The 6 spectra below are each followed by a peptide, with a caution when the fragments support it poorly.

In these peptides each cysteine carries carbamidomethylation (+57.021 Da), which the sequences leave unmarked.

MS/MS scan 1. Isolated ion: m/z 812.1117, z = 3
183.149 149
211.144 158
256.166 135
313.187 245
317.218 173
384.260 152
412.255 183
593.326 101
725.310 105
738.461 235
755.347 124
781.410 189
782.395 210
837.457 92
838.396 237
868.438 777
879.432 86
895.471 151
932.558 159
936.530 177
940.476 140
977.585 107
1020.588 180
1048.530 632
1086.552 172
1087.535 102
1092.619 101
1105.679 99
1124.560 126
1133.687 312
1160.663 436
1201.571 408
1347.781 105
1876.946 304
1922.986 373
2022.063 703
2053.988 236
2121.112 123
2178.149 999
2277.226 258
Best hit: GVVGVVARPAGGIVDFASSTFEGIK at M+1 [confident, 99%]
Fragment ions: y22 2178.149 | y8 868.438 | y20 2022.063 | y11 1201.571 | y19 1922.986 | b13 1133.687 | y23 2277.226 | b4 313.187 | b8 738.461 | y7 781.410 | b5 412.255 | b12 1020.588 | y3 317.218 | y10 1086.552 | a5 384.260 | b3 256.166 | y21 2121.112 | b15 1347.781 | y5 593.326 | a13 1105.679

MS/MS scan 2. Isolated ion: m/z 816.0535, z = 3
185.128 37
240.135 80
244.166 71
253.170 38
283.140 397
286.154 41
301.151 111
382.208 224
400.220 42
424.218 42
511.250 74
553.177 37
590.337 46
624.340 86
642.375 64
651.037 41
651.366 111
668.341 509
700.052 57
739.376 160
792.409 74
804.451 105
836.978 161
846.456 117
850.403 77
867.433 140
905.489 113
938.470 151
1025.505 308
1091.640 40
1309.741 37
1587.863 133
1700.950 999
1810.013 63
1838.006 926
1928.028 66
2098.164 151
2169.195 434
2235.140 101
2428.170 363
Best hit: (carb)-VGTVWVNCYDALSAQAPFGGYK [doubtful, 35%]
Fragment ions: y6 668.341 | b3-18 283.140 | y10 1025.505 | b4-18 382.208 | y7 739.376 | y9 938.470 | y8 867.433 | b3 301.151 | y8-17 850.403 | y4 424.218 | b4 400.220

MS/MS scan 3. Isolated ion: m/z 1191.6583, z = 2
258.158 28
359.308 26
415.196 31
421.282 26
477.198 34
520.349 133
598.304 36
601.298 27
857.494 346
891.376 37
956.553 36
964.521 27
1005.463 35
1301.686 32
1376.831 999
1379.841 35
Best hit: WVEAFEEIPPLIVPGLACVIK at M+2 [fairly confident, 90%]
Fragment ions: y13 1376.831 | y8 857.494 | internal PPLIV 520.349 | b7 891.376 | y9 956.553 | internal EAFE 477.198 | b3 415.196 | a2 258.158 | internal IPPL 421.282

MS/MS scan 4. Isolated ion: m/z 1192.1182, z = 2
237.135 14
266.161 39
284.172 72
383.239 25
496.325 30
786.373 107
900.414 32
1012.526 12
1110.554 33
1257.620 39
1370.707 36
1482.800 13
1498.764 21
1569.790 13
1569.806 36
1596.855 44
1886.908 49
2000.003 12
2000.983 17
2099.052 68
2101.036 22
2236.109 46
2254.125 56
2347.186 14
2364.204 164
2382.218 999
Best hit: RAESLNDNPIFIQAMADIVHK at M+1 [confident, 99%]
Fragment ions: parent 2382.218 | b7 786.373 | y2 284.172 | b19 2099.052 | b17 1886.908 | b20 2236.109 | y14 1596.855 | y2-18 266.161 | b11 1257.620 | b12 1370.707 | b14 1569.806 | b10 1110.554 | b8 900.414 | y4 496.325 | y3 383.239 | b13 1498.764 | y13 1482.800 | b18 2000.003 | y9 1012.526

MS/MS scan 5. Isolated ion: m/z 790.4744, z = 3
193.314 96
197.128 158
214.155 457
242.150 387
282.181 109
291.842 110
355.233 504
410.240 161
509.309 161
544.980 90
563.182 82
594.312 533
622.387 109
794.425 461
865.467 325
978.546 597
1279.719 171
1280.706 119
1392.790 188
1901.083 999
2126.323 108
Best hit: QLLLPALQVISTILASLGPQHR at M+1 [fairly confident, 90%]
Fragment ions: y18 1901.083 | y9 978.546 | y5 594.312 | b3 355.233 | y7 794.425 | a2 214.155 | b2 242.150 | y8 865.467 | y13 1392.790 | y12 1279.719 | internal PALQ 410.240 | internal PALQV 509.309 | internal LPA 282.181 | internal PALQVI 622.387

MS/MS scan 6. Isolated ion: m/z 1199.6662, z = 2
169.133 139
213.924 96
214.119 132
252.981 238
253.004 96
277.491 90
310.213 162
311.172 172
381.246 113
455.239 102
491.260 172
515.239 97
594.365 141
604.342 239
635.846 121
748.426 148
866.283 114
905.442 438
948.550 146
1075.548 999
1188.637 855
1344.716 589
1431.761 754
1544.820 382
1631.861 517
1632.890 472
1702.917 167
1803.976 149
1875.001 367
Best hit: VNPVLATASLSGVLGLWDLSTQR at M+1 [confident, 99%]
Fragment ions: y9 1075.548 | y10 1188.637 | y13 1431.761 | y12 1344.716 | y15 1631.861 | y7 905.442 | y14 1544.820 | y18 1875.001 | y5 604.342 | y4 491.260 | b3 311.172 | y16 1702.917 | internal PVL 310.213 | y17 1803.976 | b8-18 748.426 | b10-18 948.550 | b6 594.365 | b2 214.119 | y11-17^2 635.846

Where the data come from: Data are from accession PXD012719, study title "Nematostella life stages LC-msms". In terms of species, the sample is from Nematostella vectensis. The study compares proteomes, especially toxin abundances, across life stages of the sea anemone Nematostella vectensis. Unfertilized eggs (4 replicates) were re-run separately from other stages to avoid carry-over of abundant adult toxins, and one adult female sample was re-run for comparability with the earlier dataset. Proteins were digested with trypsin. Data were collected on Q Exactive. The software merged each recognised isotope cluster into one peak at charge 1.